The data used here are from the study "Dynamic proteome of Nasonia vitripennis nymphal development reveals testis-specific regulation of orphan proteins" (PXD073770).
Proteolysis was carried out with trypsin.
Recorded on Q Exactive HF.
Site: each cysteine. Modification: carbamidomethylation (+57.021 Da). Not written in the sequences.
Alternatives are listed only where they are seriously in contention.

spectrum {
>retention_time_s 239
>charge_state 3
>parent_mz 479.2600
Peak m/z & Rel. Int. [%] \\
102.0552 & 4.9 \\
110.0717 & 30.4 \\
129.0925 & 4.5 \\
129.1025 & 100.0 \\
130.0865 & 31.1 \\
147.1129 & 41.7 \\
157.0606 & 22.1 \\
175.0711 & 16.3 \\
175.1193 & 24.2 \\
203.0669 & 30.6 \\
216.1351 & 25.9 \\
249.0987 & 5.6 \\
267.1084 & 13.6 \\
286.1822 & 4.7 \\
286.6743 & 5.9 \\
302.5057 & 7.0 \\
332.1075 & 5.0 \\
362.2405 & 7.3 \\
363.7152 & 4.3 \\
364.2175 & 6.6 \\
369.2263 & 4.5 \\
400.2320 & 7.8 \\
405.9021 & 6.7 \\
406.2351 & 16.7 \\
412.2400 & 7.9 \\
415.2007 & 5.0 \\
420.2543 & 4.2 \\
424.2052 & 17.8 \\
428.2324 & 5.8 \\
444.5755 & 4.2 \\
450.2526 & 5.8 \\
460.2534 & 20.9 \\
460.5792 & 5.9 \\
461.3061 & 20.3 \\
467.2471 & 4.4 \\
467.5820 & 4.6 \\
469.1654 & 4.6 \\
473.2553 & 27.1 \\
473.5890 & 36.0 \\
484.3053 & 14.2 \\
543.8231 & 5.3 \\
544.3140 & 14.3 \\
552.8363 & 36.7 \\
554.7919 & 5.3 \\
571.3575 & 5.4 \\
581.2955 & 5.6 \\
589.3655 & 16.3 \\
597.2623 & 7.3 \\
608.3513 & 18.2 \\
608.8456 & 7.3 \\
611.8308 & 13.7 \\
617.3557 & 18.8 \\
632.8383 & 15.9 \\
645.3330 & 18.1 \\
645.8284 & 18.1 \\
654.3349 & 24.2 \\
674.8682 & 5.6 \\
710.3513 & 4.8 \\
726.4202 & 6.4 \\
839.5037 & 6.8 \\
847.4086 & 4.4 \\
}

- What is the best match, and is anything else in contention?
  {"SDEHKIHQVSKK": "firm"}

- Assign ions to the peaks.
  129.10 is y1-H2O, 147.11 is y1, 552.84 is y9++, 473.59 is precursor-NH3+++, 130.09 is y1-NH3, 203.07 is b2, 110.07 is immonium H, 473.26 is precursor-H2O+++, 216.14 is int. SK, 461.31 is y4, 617.36 is y10++, 608.35 is y10-H2O++, 645.33 is b11++, 424.21 is b7++, 589.37 is y5, 175.07 is a2, 544.31 is y9-NH3++, 484.31 is y8++, 267.11 is int. EH, 608.85 is y10-NH3++, 362.24 is y3, 597.26 is b5, 839.50 is y7, 726.42 is y6, 286.67 is y5-NH3++, 581.30 is b10++, 249.10 is int. EH-H2O, 674.87 is y11++, 571.36 is y5-H2O, 543.82 is y9-H2O++, 415.20 is b7-H2O++, 332.11 is b3, 102.06 is immonium E, 710.35 is b6, 286.18 is y5-H2O++, 469.17 is b4, 847.41 is b7, 363.72 is y6++, 420.25 is y7++

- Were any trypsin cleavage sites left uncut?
  Yes: after K5 and K11 (2 in all).

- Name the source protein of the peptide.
  Proteasome subunit beta (100116234, A0A7M7GBC3), residues 30 to 41.